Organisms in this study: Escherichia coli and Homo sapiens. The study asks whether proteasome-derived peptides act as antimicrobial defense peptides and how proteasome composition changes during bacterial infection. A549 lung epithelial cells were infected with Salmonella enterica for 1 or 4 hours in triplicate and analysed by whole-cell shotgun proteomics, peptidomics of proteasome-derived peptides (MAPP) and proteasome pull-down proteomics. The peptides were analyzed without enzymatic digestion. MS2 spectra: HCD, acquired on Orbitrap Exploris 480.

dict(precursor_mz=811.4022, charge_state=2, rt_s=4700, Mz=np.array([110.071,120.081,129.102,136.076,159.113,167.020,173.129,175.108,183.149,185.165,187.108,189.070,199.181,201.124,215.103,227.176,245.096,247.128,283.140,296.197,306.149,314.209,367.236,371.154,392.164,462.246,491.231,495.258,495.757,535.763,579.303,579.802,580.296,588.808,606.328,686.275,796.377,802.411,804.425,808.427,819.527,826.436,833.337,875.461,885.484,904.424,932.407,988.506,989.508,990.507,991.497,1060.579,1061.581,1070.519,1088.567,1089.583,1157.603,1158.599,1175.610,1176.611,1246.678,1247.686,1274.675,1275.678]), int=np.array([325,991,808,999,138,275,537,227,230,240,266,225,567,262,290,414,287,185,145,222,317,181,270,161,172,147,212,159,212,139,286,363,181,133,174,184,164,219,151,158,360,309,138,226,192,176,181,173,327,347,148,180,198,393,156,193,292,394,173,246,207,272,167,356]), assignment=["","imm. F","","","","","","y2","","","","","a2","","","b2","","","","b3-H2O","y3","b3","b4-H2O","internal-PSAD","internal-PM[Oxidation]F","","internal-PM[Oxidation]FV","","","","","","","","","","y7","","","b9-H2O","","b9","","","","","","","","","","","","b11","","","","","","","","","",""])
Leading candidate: IISAPSADAPM[Oxidation]FVMGV
Assignment confidence: 90%
Close rivals: none
Mods: oxidation on M11; Theoretical neutral mass: 1620.7892 Da; Explained intensity: 27%; Protein match: Glyceraldehyde-3-phosphate dehydrogenase (GAPDH, P04406); Protein positions: 120-135; Protein's organism: Homo sapiens; Stretches of unproven order: A4-A9, P10-M11, F12-V13, G15-V16